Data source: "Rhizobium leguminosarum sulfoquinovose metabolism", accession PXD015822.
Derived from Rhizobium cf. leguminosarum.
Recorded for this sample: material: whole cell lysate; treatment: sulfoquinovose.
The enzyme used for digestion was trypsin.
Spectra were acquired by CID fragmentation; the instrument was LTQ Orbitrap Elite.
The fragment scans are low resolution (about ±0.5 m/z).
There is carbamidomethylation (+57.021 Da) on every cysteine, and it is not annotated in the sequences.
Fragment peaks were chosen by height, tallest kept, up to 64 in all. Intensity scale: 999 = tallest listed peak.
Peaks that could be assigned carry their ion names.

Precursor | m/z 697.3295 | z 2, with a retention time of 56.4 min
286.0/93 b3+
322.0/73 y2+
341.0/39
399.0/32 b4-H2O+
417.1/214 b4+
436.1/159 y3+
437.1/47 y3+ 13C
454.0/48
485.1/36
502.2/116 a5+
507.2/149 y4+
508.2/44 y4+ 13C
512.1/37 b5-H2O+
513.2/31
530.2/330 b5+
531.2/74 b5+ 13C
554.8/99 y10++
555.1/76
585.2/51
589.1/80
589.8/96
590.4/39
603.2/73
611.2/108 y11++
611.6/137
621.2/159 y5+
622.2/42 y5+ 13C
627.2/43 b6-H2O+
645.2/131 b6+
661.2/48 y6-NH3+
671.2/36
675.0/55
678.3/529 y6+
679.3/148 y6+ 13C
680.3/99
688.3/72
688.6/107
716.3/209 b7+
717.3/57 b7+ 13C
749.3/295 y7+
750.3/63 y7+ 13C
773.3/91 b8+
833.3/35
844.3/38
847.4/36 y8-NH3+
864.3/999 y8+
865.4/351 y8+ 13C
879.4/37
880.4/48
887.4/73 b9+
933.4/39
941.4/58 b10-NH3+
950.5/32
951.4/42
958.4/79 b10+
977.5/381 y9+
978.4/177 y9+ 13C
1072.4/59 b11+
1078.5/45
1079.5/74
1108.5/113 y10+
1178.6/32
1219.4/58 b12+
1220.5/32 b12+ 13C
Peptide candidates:
1) GDIMIDAGNANFR, 0.99
Theoretical neutral mass: 1392.6456 Da
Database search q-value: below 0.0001
Residues whose order the peaks leave open: G1-D2